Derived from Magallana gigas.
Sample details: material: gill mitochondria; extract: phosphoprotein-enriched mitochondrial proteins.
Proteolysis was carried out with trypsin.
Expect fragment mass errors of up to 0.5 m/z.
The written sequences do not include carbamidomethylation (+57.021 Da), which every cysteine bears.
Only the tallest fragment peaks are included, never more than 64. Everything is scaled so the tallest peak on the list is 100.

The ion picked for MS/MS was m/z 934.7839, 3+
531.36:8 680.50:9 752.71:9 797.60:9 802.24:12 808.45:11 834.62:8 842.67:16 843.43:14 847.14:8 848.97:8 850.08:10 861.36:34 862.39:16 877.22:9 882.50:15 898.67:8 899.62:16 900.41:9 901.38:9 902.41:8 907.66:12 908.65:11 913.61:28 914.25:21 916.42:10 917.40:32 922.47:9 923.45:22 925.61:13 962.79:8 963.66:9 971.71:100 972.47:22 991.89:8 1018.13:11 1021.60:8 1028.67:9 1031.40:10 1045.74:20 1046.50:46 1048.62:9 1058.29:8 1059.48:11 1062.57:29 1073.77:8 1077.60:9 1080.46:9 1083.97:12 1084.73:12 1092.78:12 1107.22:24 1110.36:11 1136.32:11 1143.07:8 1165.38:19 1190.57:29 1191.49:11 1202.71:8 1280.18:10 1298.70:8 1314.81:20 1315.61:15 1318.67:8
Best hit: EGTDSSQGVPQIVSNINACQSVADAVR
Est. probability: 0.60
Next best: something else 0.40
Fragment matches: y5 at 531.36 | b9 at 861.36 | b9 13C at 862.39 | b18++ at 899.62 | y18++ at 971.71 | y10-NH3 at 1059.48 | y11 at 1190.57 | y11 13C at 1191.49 | b13 at 1298.70 | b26++ at 1314.81